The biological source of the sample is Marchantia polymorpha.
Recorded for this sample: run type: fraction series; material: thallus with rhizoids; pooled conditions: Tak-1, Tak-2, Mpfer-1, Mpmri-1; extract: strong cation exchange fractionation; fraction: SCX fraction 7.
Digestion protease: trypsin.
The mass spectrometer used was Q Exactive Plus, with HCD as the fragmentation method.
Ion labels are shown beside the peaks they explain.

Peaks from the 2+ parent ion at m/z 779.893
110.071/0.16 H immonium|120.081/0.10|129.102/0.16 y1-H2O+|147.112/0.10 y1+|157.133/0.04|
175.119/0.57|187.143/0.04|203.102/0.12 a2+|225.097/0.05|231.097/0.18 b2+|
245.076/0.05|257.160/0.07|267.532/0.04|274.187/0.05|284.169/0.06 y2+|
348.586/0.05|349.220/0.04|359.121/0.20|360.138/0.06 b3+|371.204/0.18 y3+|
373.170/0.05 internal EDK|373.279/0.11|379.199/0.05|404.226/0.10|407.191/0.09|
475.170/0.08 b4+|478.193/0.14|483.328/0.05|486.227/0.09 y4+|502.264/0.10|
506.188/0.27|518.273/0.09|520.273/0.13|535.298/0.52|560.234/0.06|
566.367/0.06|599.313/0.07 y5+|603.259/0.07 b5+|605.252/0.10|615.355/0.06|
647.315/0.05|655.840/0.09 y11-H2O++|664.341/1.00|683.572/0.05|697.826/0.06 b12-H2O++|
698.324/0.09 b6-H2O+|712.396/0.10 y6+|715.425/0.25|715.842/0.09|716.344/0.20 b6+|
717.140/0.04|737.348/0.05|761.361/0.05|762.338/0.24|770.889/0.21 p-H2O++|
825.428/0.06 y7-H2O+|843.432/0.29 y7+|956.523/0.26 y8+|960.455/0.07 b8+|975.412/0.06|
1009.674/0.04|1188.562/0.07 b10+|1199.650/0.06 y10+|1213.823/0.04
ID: TEEDKIMLLDSHK
ID confidence: confident, 99%
Mods: none
Formula: C66H111N17O24S
Matched intensity: 36%
Bonds covered: 11 of 12
Observed mass: 1557.771 Da